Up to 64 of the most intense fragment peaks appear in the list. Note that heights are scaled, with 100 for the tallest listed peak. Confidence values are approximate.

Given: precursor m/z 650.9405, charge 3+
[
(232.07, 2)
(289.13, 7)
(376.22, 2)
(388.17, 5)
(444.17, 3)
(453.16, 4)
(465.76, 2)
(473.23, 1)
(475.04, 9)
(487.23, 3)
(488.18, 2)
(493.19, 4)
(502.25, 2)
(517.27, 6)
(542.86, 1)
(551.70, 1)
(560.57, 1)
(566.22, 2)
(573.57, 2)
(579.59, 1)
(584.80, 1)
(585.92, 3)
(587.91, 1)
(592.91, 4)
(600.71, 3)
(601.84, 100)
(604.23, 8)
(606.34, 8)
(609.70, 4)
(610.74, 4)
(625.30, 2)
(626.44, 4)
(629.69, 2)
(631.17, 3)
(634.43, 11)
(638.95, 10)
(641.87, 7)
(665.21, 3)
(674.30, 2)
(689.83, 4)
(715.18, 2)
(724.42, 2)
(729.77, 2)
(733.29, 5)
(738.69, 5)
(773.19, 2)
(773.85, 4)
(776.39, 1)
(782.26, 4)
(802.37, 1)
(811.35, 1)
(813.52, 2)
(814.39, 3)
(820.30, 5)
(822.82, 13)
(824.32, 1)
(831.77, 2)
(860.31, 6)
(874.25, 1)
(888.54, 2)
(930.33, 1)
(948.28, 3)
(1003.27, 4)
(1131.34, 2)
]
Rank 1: [+229.1629]-GWS[+79.9663]M[+15.9949]SEQSEESVGGR 0.55; or [+229.1629]-GWSM[+15.9949]S[+79.9663]EQSEESVGGR 0.45
The fragments leave the site open.
Ion assignments, taking the likeliest candidate:
mz,ion
232.07,y(2)
289.13,y(3)
388.17,y(4)
465.76,y(9)-H2O^2+
475.04,y(9)^2+ or y(5)
517.27,b(7)-H3PO4^2+
566.22,b(7)^2+
600.71,b(8)-H2O^2+
604.23,y(6)
609.70,b(8)^2+
665.21,b(9)-H2O^2+
689.83,b(10)-H3PO4^2+
738.69,b(10)^2+
782.26,b(11)^2+
820.30,y(8)
822.82,b(12)-H2O^2+
860.31,b(13)^2+
948.28,y(9)
1003.27,b(6)
1131.34,b(7)

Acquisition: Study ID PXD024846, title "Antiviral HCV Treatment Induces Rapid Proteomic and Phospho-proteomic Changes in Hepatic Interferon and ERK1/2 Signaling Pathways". Organism of origin: Homo sapiens. Recorded for this sample: material: liver biopsy; clinical group: chronic hepatitis C virus infection; treatment: before and after direct-acting antiviral therapy mixed in TMT plex. MS used: Orbitrap Fusion. Fragment tolerance: 0.5 m/z.